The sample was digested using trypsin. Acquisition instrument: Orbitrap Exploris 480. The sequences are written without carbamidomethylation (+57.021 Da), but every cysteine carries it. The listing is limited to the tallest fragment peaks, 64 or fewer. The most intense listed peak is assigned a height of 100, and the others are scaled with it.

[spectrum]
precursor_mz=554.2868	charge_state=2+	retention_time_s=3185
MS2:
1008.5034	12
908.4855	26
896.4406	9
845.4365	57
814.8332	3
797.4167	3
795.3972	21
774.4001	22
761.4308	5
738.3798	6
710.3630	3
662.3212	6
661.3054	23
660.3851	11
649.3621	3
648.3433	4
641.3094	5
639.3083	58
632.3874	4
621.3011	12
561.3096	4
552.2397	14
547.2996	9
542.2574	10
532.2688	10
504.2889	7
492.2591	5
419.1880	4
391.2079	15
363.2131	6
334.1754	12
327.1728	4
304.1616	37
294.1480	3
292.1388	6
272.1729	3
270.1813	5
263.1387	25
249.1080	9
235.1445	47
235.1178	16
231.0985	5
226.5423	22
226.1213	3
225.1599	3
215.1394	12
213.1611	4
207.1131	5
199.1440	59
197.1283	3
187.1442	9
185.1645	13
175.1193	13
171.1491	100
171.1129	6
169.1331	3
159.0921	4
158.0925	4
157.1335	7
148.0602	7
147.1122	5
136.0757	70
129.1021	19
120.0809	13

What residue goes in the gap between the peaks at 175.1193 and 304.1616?
Delta = 129.0423; match: glutamate (E) (residue mass 129.0426).

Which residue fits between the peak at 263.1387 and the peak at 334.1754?
The interval measures 71.0367 and matches alanine (A), residue mass 71.0371.

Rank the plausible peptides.
VYAIEIDER
Posterior probability: 99%

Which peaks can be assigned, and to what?
175.1193: y1
304.1616: y2
419.1880: y3
532.2688: y4
774.4001: y6
845.4365: y7
1008.5034: y8
263.1387: b2
334.1754: b3
158.0925: y1-NH3
235.1445: a2
136.0757: imm(Y)

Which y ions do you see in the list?
y1, y2, y3, y4, y6, y7 and y8.

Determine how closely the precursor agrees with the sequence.
Theoretical m/z 554.2877; mass error -1.6 ppm.